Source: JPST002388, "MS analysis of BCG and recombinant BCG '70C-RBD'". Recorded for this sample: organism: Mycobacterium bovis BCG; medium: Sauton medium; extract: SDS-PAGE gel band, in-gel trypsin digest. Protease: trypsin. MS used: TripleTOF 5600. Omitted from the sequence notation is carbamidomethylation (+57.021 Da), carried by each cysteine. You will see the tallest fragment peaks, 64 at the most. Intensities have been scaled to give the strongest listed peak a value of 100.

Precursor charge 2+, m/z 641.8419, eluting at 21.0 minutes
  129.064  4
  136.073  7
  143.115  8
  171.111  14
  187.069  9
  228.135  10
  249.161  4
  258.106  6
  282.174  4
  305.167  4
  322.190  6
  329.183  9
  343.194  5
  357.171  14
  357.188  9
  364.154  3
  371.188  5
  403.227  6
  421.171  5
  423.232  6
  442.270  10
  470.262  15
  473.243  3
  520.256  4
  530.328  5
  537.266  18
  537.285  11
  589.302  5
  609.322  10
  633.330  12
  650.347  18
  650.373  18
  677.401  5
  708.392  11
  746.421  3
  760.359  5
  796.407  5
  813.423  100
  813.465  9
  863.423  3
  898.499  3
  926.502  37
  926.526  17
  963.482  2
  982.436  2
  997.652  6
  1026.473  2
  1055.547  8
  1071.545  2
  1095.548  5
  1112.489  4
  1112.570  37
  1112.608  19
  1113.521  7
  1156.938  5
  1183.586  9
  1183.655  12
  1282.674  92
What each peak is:
* 129.064 = internal AG
* 136.073 = immonium Y
* 143.115 = a2+
* 171.111 = b2+
* 228.135 = b3+
* 258.106 = internal AGE
* 322.190 = y2+
* 329.183 = a4+
* 357.171 = b4+
* 423.232 = y3+
* 470.262 = b5+
* 520.256 = y4-NH3+
* 537.285 = y4+
* 633.330 = b6+
* 650.373 = y5+
* 746.421 = b7+
* 796.407 = y6-NH3+
* 813.423 = y6+
* 926.502 = y7+
* 1055.547 = y8+
* 1095.548 = y9-NH3+
* 1112.570 = y9+
* 1282.674 = precursor+
First choice: VAGEIYLNTFR (0.99)
Mods: none; Formula: C59H91N15O17; Calculated mass: 1281.6717 Da; Precursor error: -1.9 ppm; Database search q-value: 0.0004